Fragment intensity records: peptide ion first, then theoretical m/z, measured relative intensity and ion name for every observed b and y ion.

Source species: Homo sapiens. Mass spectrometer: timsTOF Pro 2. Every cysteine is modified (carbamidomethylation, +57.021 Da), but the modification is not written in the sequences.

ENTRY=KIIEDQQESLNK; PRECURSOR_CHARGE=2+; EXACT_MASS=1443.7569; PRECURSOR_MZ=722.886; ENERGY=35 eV
355.270:999 b3+
374.240:448 y3+
461.272:683 y4+
599.340:925 b5+
961.458:184 y8+
1090.501:426 y9+
1203.585:668 y10+

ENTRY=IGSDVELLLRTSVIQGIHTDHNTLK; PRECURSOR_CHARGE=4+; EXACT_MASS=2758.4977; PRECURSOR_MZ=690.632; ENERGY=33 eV
361.245:630 y3+
373.172:386 b4+
483.244:848 y8++
548.822:999 b10++
568.296:479 y10++
601.283:243 b6+
612.346:655 y5+
642.862:772 b12++
714.367:764 b7+
727.373:672 y6+
827.451:504 b8+
828.421:722 y7+
832.442:814 y15++
910.492:697 y16++
965.480:596 y8+
966.549:772 b18++
1135.585:403 y10+
1144.640:814 y20++
1250.661:579 b23++
1263.644:848 y11+

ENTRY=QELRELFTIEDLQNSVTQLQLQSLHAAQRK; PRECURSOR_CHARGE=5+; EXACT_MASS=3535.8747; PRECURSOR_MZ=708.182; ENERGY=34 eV
303.214:457 y2+
355.706:417 y6++
455.764:759 y8++
502.310:514 y4+
509.272:891 b8++
519.794:405 y9++
527.294:668 b4+
565.814:417 b9++
573.347:542 y5+
576.336:120 y10++
630.335:657 b10++
640.365:691 y11++
656.336:342 b5+
687.849:931 b11++
696.907:434 y12++
710.406:571 y6+
744.391:519 b12++
760.936:679 y13++
769.420:480 b6+
811.460:777 y14++
823.490:525 y7+
860.995:662 y15++
865.441:480 b14++
904.510:999 y16++
908.957:531 b15++
910.522:268 y8+
916.489:508 b7+
961.532:697 y17++
1009.015:148 b17++
1017.536:651 b8+
1038.580:137 y9+
1082.103:388 y19++
1130.620:457 b9+
1259.663:131 b10+
1260.680:377 y22++
1279.723:63 y11+
1374.690:417 b11+
1487.774:365 b12+

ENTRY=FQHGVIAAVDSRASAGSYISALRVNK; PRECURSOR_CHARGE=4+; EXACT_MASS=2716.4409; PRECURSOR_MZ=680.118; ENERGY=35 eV
261.156:119 y2+
276.134:166 b2+
350.727:165 y6++
360.224:98 y3+
394.243:83 y7++
413.193:183 b3+
450.785:183 y8++
470.215:76 b4+
516.325:161 y4+
519.772:163 b10++
532.317:150 y9++
569.283:101 b5+
575.833:73 y10++
604.343:154 y11++
629.409:149 y5+
641.339:167 b12++
676.857:183 b13++
682.367:117 b6+
683.378:215 y13++
700.446:349 y6+
718.896:95 y14++
753.404:255 b7+
755.892:117 b15++
784.402:308 b16++
787.478:999 y7+
824.441:126 b8+
827.918:443 b17++
840.463:168 y16++
897.977:96 y17++
900.562:216 y8+
909.450:272 b18++
923.510:78 b9+
947.511:135 y18++
965.992:140 b19++
983.029:69 y19++
1009.508:180 b20++
1018.548:132 y20++
1038.537:146 b10+
1063.626:172 y9+
1075.090:83 y21++
1153.135:100 y23++
1207.679:58 y11+